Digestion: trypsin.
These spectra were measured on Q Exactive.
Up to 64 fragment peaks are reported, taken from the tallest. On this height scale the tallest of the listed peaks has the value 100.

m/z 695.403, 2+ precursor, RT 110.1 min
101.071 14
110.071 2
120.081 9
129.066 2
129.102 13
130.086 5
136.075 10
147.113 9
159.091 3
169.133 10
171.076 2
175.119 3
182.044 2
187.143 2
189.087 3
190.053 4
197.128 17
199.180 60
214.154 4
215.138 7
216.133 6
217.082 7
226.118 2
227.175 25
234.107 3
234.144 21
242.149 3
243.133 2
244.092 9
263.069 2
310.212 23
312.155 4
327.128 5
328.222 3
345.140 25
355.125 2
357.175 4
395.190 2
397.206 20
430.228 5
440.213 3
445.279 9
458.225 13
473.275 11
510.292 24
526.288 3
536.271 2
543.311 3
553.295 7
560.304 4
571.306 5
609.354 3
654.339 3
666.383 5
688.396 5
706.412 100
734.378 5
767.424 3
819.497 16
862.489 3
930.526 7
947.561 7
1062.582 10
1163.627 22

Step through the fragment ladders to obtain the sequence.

Given a precursor m/z of 695.403 and a charge of 2+, the neutral mass equals 1388.791 Da.

y series, read from the C-terminus, beginning at water plus a proton (19.018):
y1 147.113: +128.095 = K
y2 234.144: +87.031 = S
y3 397.206: +163.062 = Y
y4 510.292: +113.086 = L/I
y5 609.354: +99.062 = V
y6 706.412: +97.058 = P
y7 819.497: +113.085 = L/I
y8 947.561: +128.064 = Q
y9 1062.582: +115.021 = D
y10 1163.627: +101.045 = T
Spacing between the final y ion and MH+: 226.17 = perhaps L/I + L/I

b ladder from the N-terminus, baseline proton = 1.007:
b2 227.175: +226.168 = perhaps L/I + L/I
b3 328.222: +101.047 = T
b5 571.306: +243.084 = a gap consistent with D + Q, or E + N, or G + W

That gives <gap 226.168>TDQLPVLYSK; these steps do not settle the rest. Any L could be I.

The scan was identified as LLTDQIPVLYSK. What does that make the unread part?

226.168 = LL (calculated 226.168)
Total: 1388.792 Da calculated, 1388.791 Da from the precursor.

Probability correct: 0.99
Annotated peaks:
  101.071 imm(Q)
  129.102 y1-H2O
  130.086 y1-NH3
  136.075 imm(Y)
  147.113 y1
  169.133 int. PV-CO
  187.143 int. LT-CO
  189.087 int. TD-CO
  197.128 int. PV
  199.180 a2
  214.154 int. QI-CO
  215.138 int. LT
  216.133 y2-H2O
  217.082 int. TD
  227.175 b2
  234.144 y2
  242.149 int. QI
  244.092 int. DQ
  310.212 b3-H2O
  327.128 int. TDQ-H2O
  328.222 b3
  345.140 int. TDQ
  357.175 int. DQI
  397.206 y3
  458.225 int. LTDQ
  473.275 int. PVLY
  510.292 y4
  543.311 a5
  553.295 b5-H2O
  560.304 int. PVLYS
  571.306 b5
  609.354 y5
  666.383 b6-H2O
  688.396 y6-H2O
  706.412 y6
  819.497 y7
  930.526 y8-NH3
  947.561 y8
  1062.582 y9
  1163.627 y10